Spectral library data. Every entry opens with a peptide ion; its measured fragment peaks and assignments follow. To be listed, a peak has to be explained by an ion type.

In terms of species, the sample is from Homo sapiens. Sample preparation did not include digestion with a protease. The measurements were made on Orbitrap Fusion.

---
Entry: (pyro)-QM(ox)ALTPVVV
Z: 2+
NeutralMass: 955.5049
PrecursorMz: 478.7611
peak_mz: [86.096, 118.086, 169.133, 185.127, 195.076, 197.128, 199.108, 215.139, 217.155, 259.075, 266.114, 296.199, 298.176, 330.112, 413.276, 415.202, 443.196, 514.324, 526.233, 544.244, 740.363, 839.433]
height: [28, 40, 12, 5, 6, 13, 5, 7, 28, 35, 8, 12, 7, 54, 12, 13, 28, 16, 34, 100, 45, 27]
label: ["Imm-L/I", "y1", "int PV-CO", "int AL", "b2-CH4SO", "int PV", "int TP", "int LT", "y2", "b2", "b3-CH4SO", "int PVV", "int TPV", "b3", "y4", "a4", "b4", "y5", "b5-H2O", "b5", "b7", "b8"]
Match probability: 99%

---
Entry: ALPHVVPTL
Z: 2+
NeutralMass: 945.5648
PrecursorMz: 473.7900
peak_mz: [86.096, 110.071, 132.102, 157.133, 171.113, 181.097, 185.128, 199.108, 207.124, 209.140, 215.139, 233.150, 235.119, 237.134, 282.181, 312.192, 330.203, 334.187, 336.202, 348.204, 381.730, 391.245, 399.238, 419.240, 429.270, 433.256, 490.314, 518.308, 589.382, 617.377, 631.356, 647.393, 714.430, 744.439, 762.450, 787.482, 797.466, 815.475, 946.572]
height: [57, 6, 31, 31, 8, 1, 14, 8, 8, 2, 2, 9, 52, 3, 1, 7, 49, 26, 3, 1, 2, 3, 1, 12, 3, 27, 9, 26, 6, 100, 5, 2, 13, 28, 26, 2, 16, 61, 46]
label: ["Imm-L/I", "Imm-H", "y1", "a2", "int PT-CO", "int PT-H2O", "b2", "int PT", "int PH-CO", "int HV-CO", "y2-H2O", "y2", "int PH", "int HV", "b3", "y3-H2O", "y3", "int PHV", "int HVV", "int LPH", "y7(2+)", "a4", "b8-H2O(2+)", "b4", "y4", "int PHVV", "a5", "b5", "a6", "b6", "int PHVVPT", "y6-H2O", "b7", "y7-H2O", "y7", "a8", "b8-H2O", "b8", "prec"]
Match probability: 99%